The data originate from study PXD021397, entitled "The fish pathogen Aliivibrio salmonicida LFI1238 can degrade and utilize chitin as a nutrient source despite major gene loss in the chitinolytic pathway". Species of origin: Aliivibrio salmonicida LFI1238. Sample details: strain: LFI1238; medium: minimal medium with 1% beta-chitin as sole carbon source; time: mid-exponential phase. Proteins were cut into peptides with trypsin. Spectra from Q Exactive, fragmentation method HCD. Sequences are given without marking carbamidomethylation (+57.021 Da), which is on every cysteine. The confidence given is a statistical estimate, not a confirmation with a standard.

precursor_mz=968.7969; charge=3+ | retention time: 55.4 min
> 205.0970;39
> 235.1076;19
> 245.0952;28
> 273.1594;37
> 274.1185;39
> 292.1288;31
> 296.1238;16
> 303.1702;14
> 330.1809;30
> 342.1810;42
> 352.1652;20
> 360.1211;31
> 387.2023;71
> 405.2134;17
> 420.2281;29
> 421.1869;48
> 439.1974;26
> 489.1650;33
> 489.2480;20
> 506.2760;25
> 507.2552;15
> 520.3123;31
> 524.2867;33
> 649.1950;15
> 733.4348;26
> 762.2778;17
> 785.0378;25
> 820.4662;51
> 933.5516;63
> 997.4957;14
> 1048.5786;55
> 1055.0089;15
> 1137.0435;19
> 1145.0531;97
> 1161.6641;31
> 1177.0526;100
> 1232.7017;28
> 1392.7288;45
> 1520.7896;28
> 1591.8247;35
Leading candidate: FGFSLPM[Oxidation]DECLAQCALDLSGRPYLK - 99%
Bond coverage: 16 of 24
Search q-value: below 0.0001
Source protein: Histidine biosynthesis bifunctional protein HisB (hisB, B6EJ90)
Taxon: Aliivibrio salmonicida
Assigned peaks:
> 205.0970;39 <b(2)>
> 235.1076;19 <internal-FS>
> 245.0952;28 <internal-PM[Oxidation]>
> 273.1594;37 <none>
> 274.1185;39 <internal-GFS-H2O>
> 292.1288;31 <internal-GFS>
> 296.1238;16 <none>
> 303.1702;14 <none>
> 330.1809;30 <none>
> 342.1810;42 <none>
> 352.1652;20 <b(3)>
> 360.1211;31 <internal-PM[Oxidation]D>
> 387.2023;71 <none>
> 405.2134;17 <internal-GFSL>
> 420.2281;29 <none>
> 421.1869;48 <b(4)-H2O>
> 439.1974;26 <b(4)>
> 489.1650;33 <internal-PM[Oxidation]DE>
> 489.2480;20 <none>
> 506.2760;25 <none>
> 507.2552;15 <none>
> 520.3123;31 <y(4)>
> 524.2867;33 <none>
> 649.1950;15 <internal-PM[Oxidation]DEC>
> 733.4348;26 <y(6)>
> 762.2778;17 <internal-PM[Oxidation]DECL>
> 785.0378;25 <none>
> 820.4662;51 <y(7)>
> 933.5516;63 <y(8)>
> 997.4957;14 <y(17)(2+)>
> 1048.5786;55 <y(9)>
> 1055.0089;15 <y(18)(2+)>
> 1137.0435;19 <none>
> 1145.0531;97 <y(20)-CH4SO(2+)>
> 1161.6641;31 <y(10)>
> 1177.0526;100 <y(20)(2+)>
> 1232.7017;28 <y(11)>
> 1392.7288;45 <y(12)>
> 1520.7896;28 <y(13)>
> 1591.8247;35 <y(14)>